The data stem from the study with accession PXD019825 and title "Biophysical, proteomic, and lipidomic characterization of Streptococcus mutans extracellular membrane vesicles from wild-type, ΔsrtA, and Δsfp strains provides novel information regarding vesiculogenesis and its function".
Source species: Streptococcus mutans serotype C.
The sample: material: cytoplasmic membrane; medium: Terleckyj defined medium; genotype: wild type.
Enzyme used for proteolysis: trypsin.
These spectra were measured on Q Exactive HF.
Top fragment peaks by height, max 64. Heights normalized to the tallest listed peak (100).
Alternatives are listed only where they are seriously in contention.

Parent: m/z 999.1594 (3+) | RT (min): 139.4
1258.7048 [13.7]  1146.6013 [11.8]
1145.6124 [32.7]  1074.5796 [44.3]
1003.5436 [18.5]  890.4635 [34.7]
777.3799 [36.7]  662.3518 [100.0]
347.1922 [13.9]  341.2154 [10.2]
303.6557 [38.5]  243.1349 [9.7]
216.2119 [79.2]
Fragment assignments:
  662.3518 y6
  1074.5796 y10
  777.3799 y7
  890.4635 y8
  1145.6124 y11
  1003.5436 y9
  347.1922 y3
  1258.7048 y12
  243.1349 internal-EL
Peptide call: M[Oxidation]GSTAVDMIKNDSELELAALLDPFAAEK (45%) / MGSTAVDM[Oxidation]IKNDSELELAALLDPFAAEK (40%)
Source protein: 4-hydroxy-tetrahydrodipicolinate reductase (dapB, Q8DUL9)
Protein positions: 14-41
Taxon: Streptococcus mutans
Neutral mass: 2994.456 Da